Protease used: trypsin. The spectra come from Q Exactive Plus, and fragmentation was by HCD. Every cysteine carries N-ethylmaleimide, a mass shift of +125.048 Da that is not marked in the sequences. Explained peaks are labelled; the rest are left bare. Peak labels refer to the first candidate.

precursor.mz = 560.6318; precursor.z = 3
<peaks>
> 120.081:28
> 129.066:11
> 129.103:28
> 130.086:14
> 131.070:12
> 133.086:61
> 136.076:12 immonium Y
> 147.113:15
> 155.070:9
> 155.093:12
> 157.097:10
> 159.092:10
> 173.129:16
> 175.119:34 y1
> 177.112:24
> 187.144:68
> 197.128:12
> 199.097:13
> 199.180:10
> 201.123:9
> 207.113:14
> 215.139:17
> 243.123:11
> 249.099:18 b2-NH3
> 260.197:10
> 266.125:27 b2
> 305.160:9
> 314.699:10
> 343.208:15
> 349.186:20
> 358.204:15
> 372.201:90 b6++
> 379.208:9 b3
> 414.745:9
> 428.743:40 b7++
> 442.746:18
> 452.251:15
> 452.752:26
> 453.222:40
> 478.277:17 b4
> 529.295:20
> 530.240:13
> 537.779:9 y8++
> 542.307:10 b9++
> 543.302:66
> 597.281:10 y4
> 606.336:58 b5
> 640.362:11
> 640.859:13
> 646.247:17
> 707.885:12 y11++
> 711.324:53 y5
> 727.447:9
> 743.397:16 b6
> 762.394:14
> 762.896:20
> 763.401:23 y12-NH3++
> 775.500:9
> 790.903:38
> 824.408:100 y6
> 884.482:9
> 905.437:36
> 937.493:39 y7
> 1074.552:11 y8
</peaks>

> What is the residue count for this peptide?
Number of residues: 13.

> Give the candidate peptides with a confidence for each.
HQLVQHLINYMQR (99%)

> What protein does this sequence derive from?
Transcription-associated protein 1 (Nipped-A, Q8I8U7), residues 1910 to 1922.

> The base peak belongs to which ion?
The identity of the m/z 824.408 peak is y6: the last 6 residues (INYMQR), charge 1+.

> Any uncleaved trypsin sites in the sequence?
Zero missed sites.

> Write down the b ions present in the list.
b2, b3, b4, b5, b6, b7 and b9.